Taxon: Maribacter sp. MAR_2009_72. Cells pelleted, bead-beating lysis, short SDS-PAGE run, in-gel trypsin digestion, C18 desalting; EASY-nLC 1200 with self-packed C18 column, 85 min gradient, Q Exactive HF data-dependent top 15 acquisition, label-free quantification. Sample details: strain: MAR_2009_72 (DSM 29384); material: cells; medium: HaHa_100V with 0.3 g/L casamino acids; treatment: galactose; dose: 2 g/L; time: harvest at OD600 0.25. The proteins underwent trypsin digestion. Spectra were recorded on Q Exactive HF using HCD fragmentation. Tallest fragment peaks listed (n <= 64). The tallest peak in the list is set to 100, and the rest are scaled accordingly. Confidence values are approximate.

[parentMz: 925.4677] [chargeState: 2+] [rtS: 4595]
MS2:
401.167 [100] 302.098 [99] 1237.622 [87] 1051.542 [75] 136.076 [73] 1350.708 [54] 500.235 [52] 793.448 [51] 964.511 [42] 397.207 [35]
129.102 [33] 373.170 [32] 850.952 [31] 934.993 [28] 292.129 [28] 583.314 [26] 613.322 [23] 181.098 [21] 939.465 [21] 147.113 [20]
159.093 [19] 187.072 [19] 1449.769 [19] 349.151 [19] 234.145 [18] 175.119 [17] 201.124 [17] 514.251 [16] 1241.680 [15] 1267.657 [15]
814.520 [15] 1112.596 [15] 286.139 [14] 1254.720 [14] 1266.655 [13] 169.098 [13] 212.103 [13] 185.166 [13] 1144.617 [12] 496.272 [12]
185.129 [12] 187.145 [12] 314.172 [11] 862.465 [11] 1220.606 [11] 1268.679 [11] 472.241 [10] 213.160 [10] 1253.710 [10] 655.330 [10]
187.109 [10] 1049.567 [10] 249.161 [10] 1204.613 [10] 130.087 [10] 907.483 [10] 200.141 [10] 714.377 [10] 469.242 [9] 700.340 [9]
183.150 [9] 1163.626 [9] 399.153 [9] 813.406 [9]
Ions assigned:
147.113 y1
234.145 y2
397.207 y3
496.272 y4
583.314 y5
793.448 y7
907.483 y8
964.511 y9
1051.542 y10
1237.622 y11
1350.708 y12
1449.769 y13
187.072 b2
302.098 b3
401.167 b4
500.235 b5
613.322 b6
129.102 y1-H2O
130.087 y1-NH3
1220.606 y11-NH3
373.170 a4
472.241 a5
169.098 int(SV-H2O)
185.166 int(VL-CO)
187.109 int(SV)
201.124 int(LS)
212.103 int(NP)
213.160 int(VL)
286.139 int(ADV)
314.172 int(DVV)
136.076 imm Y
159.093 imm W
Candidates, best first:
1. DADVVLWSGNPLSVYSK (99%)
Elemental formula: C84H128N20O27 | Calculated mass: 1848.9258 Da | Cleavages seen: 14 of 16 | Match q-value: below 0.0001 | Residues whose order the peaks leave open: D1-A2, P11-L12